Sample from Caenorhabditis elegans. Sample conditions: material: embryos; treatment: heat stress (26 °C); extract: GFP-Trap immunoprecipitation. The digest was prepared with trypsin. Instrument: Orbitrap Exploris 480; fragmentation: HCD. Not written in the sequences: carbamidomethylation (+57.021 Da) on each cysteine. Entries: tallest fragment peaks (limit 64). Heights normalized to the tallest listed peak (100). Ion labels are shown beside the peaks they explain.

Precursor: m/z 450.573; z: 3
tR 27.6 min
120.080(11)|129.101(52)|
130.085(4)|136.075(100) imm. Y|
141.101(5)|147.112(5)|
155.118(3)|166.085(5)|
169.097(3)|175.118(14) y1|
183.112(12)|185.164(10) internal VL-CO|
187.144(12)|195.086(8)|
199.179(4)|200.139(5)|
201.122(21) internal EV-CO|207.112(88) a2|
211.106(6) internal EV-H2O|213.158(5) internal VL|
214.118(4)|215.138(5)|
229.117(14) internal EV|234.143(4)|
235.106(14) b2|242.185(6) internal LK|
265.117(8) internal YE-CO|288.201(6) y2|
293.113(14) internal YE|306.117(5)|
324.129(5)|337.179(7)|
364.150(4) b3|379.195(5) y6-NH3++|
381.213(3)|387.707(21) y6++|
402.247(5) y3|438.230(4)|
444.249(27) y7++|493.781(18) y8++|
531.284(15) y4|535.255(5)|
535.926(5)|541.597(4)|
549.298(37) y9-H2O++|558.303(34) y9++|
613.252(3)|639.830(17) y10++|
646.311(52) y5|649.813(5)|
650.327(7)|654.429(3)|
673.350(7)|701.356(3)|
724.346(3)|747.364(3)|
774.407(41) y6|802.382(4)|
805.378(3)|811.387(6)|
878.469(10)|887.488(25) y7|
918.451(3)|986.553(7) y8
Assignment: AYEVLKDENLR [0.99]
Modified residues: none | Calculated monoisotopic mass: 1348.6987 Da | Intensity explained: 72% | Cleavages seen: 10 of 10 | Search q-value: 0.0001 | Taxon: Caenorhabditis elegans | Measured neutral mass: 1348.697 Da | Order taken from the database: none